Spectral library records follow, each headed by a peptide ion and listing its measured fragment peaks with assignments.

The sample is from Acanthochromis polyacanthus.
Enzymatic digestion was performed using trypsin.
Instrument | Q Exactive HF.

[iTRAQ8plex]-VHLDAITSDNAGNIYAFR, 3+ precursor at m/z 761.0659
(1512.7461 2%) <y14+>;
(1441.6943 3%) <y13+>;
(1330.6133 7%);
(1328.6151 33%) <y12+>;
(1311.5955 9%) <y12-NH3+>;
(1256.6743 3%) <b9+>;
(1227.5759 30%) <y11+>;
(1210.5582 7%) <y11-NH3+>;
(1140.5483 19%) <y10+>;
(1025.5154 33%) <y9+>;
(1008.4775 3%) <y9-NH3+>;
(953.5675 17%) <b6+>;
(925.5716 9%) <a6+>;
(921.4456 3%);
(911.4726 27%) <y8+>;
(840.4471 84%) <y7+>;
(839.4804 2%);
(823.4216 3%) <y7-NH3+>;
(812.4899 4%);
(783.4092 13%) <y6+>;
(769.4489 31%) <b4+>;
(768.4445 2%);
(766.3889 3%) <y6-NH3+>;
(669.3737 19%) <y5+>;
(654.4183 16%) <b3+>;
(626.4278 2%) <a3+>;
(556.2878 48%) <y4+>;
(550.3012 2%);
(541.3374 50%) <b2+>;
(540.3384 2%);
(539.2631 8%) <y4-NH3+>;
(513.3474 16%) <a2+>;
(489.1960 4%);
(477.2827 2%) <b6++>;
(463.2892 4%);
(451.3174 3%);
(437.2131 10%) <int(HLDA)>;
(420.7454 45%) <b5++>;
(420.2450 3%);
(418.2927 3%);
(404.2780 100%) <b1+>;
(403.2761 4%);
(393.2255 24%) <y3+>;
(388.1486 2%) <int(SDNA)>;
(385.2805 3%);
(385.2268 67%) <b4++>;
(384.7242 3%);
(376.2849 12%) <a1+>;
(376.1962 5%) <y3-NH3+>;
(366.1769 14%) <int(HLD)>;
(357.1476 2%);
(356.1930 2%) <int(AGNI)>;
(348.1680 7%);
(338.1804 2%);
(327.7149 2%) <b3++>;
(322.1868 14%) <y2+>;
(317.1103 3%) <int(SDN)>;
(305.2093 16%) <tag ion>;
(305.1629 11%) <y2-NH3+>;
(305.1198 2%);
(304.2273 3%);
(304.1126 3%) <int(TSD)>;
(300.1536 14%) <int(LDA)>;
(286.1021 3%) <int(TSD-H2O)>;
(285.1555 6%) <int(GNI)>;
(271.1729 20%) <b2++>;
(257.1765 2%);
(251.1501 8%) <int(HL)>;
(243.1089 4%) <int(NAG)>;
(230.0769 7%) <int(DN)>;
(229.1182 8%) <int(LD)>;
(223.1994 4%);
(223.1548 3%) <int(HL-CO)>;
(219.1923 14%);
(219.1119 2%) <int(AF)>;
(215.1385 4%) <int(IT)>;
(205.1905 9%);
(203.1839 3%);
(203.0664 3%) <int(SD)>;
(201.1827 17%);
(189.0869 9%) <int(TS)>;
(187.0715 3%) <int(DA)>;
(186.0874 4%) <int(NA)>;
(175.1189 50%) <y1+>;
(172.0711 3%) <int(GN)>;
(171.0766 9%) <int(TS-H2O)>;
(165.1178 3%);
(161.1102 6%);
(161.0921 4%) <int(TS-CO)>;
(158.0919 12%) <y1-NH3+>;
(157.1336 6%);
(149.1164 9%);
(147.1080 8%);
(145.1093 9%);
(143.0994 15%);
(141.1027 3%);
(139.0863 8%);
(136.0758 6%) <imm. Y>;
(112.0873 3%) <imm. R-NH3>;
(110.0715 87%) <imm. H>
How sure: very high, 99%